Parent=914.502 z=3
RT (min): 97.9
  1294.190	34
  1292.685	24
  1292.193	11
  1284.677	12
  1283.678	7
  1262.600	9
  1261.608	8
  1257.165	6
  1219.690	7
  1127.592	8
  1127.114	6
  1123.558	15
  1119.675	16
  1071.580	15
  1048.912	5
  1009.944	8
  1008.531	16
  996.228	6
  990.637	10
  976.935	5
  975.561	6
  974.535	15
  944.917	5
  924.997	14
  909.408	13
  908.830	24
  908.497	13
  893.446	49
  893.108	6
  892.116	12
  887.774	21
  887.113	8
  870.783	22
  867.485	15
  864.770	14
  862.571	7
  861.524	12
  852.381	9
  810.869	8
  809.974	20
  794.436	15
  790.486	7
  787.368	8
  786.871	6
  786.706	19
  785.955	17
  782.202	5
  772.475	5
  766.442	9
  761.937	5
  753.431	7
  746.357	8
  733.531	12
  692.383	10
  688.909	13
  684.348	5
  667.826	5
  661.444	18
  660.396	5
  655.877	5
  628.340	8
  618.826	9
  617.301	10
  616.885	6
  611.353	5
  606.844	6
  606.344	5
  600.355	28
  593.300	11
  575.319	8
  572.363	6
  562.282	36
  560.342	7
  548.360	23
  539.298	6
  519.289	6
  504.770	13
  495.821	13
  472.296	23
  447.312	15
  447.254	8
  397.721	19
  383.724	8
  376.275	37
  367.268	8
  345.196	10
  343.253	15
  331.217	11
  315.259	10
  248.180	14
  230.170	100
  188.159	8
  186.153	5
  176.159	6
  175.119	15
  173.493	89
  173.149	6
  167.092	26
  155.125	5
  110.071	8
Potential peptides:
1. [TMT6plex]-LEQH[Carbamidomethyl]VDDLEGSLEQEK[TMT6plex]K[TMT6plex] [fairly confident, 90%]
Mods: a TMT 6/10/11-plex tag on the N-terminus, carbamidomethylation on H4, a TMT 6/10/11-plex tag on K16 and a TMT 6/10/11-plex tag on K17; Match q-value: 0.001; Measured neutral mass: 2740.484 Da; Order not shown by the fragments: none
Peak annotations: 110.071 imm(H); 230.170 tag ion; 315.259 a1+; 343.253 b1+; 367.268 y2++; 376.275 y1+; 397.721 b4++; 447.254 b5++; 472.296 b2+; 495.821 y4++; 504.770 b6++; 560.342 y5++; 562.282 b7++; 572.363 a3+; 600.355 b3+; 616.885 y6++; 618.826 b8++; 660.396 y7++; 688.909 y8++; 733.531 y2+; 753.431 y9++; 766.442 a4+; 794.436 b4+; 809.974 y10++; 862.571 y3+; 867.485 y11++; 908.497 prec-H2O+++; 908.830 prec-NH3+++; 924.997 y12++; 974.535 y13++; 990.637 y4+; 1008.531 b6+; 1071.580 y14++; 1119.675 y5+; 1123.558 b7+

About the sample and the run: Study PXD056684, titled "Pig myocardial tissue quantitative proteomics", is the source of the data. This sample is of Sus scrofa domesticus origin. Experimental condition: strain: Large White; material: myocardial tissue. The proteins underwent trypsin digestion. MS/MS on Orbitrap Fusion, fragmentation by HCD.